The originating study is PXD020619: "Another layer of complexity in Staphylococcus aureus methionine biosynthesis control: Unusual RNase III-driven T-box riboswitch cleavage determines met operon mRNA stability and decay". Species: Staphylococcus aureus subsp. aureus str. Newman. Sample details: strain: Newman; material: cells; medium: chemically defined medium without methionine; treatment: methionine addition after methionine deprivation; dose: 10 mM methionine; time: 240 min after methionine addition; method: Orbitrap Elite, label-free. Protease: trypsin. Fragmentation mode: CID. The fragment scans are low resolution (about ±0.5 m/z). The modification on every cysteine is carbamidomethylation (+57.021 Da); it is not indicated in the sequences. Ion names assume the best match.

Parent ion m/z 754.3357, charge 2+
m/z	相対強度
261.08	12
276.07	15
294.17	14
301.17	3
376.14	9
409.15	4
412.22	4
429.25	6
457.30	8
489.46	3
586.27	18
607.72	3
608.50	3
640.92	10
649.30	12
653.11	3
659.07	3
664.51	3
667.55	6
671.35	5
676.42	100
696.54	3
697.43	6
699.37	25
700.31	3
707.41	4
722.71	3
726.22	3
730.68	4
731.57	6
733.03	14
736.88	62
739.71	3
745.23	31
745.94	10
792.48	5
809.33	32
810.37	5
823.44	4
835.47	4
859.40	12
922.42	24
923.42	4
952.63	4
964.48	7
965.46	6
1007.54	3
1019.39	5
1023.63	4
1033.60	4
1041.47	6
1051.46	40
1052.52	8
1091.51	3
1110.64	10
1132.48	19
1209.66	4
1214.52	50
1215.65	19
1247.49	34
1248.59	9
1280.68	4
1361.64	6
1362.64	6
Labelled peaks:
- 676.42: y10²⁺
- 1214.52: y9
- 1051.46: y8
- 1247.49: b10
- 809.33: y6
- 745.23: prec-H2O²⁺
- 699.37: b6
- 922.42: y7
- 1132.48: b9
- 1215.65: y9 M+1
- 586.27: b5
- 276.07: b3-H2O
- 294.17: b3
- 859.40: b7
- 649.30: y5
- 261.08: y2
- 376.14: y3
- 1248.59: b10 M+1
- 457.30: b4
- 1052.52: y8 M+1
- 429.25: a4
- 1362.64: b11 M+1
- 1361.64: b11
- 1019.39: b8
- 810.37: y6 M+1
- 671.35: a6
- 923.42: y7 M+1
- 700.31: b6 M+1
- 607.72: y9²⁺
Proposed peptide: GVHYEICCIDNK
Assignment confidence: confident, 99%
Elemental formula: C63H98N18O21S2
Theoretical neutral mass: 1506.6595 Da
Precursor error: -1.8 ppm
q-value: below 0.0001
From protein: Spermidine/putrescine import ATP-binding protein PotA (potA, Q99V03)
Species: Staphylococcus aureus
Observed mass: 1506.657 Da
Order not shown by the fragments: G1-V2